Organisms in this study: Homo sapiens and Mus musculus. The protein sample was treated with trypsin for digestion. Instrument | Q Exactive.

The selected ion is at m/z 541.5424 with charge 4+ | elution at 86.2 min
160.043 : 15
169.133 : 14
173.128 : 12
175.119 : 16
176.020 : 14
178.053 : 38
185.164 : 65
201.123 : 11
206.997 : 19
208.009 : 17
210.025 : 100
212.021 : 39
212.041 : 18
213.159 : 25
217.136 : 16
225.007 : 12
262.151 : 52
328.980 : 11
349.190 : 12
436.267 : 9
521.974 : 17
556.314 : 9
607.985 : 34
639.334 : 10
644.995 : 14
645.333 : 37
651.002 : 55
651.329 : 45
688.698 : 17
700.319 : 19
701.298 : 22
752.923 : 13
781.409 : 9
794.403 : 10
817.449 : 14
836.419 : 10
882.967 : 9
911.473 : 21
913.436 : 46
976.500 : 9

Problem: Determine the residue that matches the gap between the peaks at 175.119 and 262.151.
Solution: The gap is 87.032, which matches serine (S), residue mass 87.032.

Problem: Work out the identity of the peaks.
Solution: {"175.12": "y1", "185.16": "a2", "213.16": "b2", "262.15": "y2", "607.99": "y16+++", "645.33": "y11-NH3++", "651.00": "y17+++", "688.70": "y18+++", "752.92": "y13++", "794.40": "y7", "817.45": "y14++", "882.97": "y15++", "911.47": "y16++"}

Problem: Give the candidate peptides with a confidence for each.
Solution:
- VLEGMEVVRKVESTKTDSR, firm, 99%